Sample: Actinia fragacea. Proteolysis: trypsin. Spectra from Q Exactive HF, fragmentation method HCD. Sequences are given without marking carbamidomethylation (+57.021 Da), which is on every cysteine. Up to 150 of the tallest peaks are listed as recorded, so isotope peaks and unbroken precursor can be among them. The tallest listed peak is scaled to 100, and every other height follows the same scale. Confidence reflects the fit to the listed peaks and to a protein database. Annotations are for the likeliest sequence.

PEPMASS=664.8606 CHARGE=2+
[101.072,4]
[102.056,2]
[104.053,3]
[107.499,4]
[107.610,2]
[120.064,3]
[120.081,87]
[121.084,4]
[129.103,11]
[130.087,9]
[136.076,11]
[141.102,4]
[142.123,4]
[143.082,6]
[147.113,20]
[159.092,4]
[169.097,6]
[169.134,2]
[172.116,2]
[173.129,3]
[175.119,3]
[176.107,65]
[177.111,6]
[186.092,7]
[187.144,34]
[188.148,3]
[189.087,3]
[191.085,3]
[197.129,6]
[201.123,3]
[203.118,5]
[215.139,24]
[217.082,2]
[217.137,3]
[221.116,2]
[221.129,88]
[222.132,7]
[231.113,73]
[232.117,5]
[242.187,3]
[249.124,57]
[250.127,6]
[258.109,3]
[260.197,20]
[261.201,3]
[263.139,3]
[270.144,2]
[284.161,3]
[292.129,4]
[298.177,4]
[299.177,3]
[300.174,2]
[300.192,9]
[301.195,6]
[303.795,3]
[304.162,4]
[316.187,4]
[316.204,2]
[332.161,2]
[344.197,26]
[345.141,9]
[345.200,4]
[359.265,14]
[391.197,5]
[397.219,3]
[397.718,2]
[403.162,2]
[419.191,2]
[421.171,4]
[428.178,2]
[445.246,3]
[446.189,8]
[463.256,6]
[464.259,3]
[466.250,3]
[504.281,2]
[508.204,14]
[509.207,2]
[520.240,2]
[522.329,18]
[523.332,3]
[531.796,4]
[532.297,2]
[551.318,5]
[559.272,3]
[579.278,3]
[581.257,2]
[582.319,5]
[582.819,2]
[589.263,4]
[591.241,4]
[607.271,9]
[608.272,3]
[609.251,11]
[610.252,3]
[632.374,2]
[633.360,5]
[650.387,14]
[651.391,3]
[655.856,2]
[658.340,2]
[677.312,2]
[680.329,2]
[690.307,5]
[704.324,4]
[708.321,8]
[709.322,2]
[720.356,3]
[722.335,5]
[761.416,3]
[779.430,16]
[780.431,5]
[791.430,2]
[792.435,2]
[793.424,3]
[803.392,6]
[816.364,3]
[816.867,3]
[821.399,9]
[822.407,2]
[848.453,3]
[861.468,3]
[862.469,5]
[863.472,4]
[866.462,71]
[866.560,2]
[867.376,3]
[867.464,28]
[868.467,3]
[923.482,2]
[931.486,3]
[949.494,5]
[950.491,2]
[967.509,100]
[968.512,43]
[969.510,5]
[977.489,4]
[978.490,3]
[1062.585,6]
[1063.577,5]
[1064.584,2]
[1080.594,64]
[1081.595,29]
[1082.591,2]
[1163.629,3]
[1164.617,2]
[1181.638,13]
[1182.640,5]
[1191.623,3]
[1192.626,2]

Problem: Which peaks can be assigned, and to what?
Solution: 147.113: y1 | 260.197: y2 | 359.265: y3 | 522.329: y4 | 650.387: y5 | 779.430: y6 | 866.462: y7 | 967.509: y8 | 1080.594: y9 | 1181.638: y10 | 249.124: b2 | 463.256: b4 | 129.103: y1-H2O | 130.087: y1-NH3 | 242.187: y2-H2O | 633.360: y5-NH3 | 761.416: y6-H2O | 848.453: y7-H2O | 949.494: y8-H2O | 1062.585: y9-H2O | 531.796: y9-H2O(2+) | 1163.629: y10-H2O | 582.319: y10-H2O(2+) | 231.113: b2-H2O | 344.197: b3-H2O | 445.246: b4-H2O | 221.129: a2 | 655.856: precursor-H2O(2+) | 187.144: int(TL-CO) | 189.087: int(TS) | 197.129: int(TL-H2O) | 215.139: int(TL) | 217.082: int(SE) | 258.109: int(EQ) | 263.139: int(YV) | 292.129: int(QY) | 298.177: int(TLT-H2O) | 316.187: int(TLT) | 345.141: int(SEQ) | 391.197: int(QYV) | 403.162: int(EQY-H2O) | 421.171: int(EQY) | 446.189: int(TSEQ) | 504.281: int(QYVL) | 508.204: int(SEQY) | 520.240: int(EQYV) | 101.072: immonium Q | 102.056: immonium E | 120.081: immonium F | 136.076: immonium Y | 121.084: immonium F 13C | 188.148: int(TL-CO) 13C | 222.132: a2 13C | 232.117: b2-H2O 13C | 250.127: b2 13C | 261.201: y2 13C | 345.200: b3-H2O 13C | 464.259: b4 13C | 509.207: int(SEQY) 13C | 523.332: y4 13C | 532.297: y9-H2O(2+) 13C | 582.819: y10-H2O(2+) 13C | 651.391: y5 13C | 780.431: y6 13C | 867.464: y7 13C | 868.467: y7 13C2 | 950.491: y8-H2O 13C | 968.512: y8 13C | 969.510: y8 13C2 | 1081.595: y9 13C | 1082.591: y9 13C2 | 1182.640: y10 13C

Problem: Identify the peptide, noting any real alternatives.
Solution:
* FTLTSEQYVLK: very strong

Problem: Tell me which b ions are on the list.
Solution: b2 and b4.

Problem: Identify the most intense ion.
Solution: The identity of the m/z 967.509 peak is y8: the last 8 residues (TSEQYVLK), charge 1+.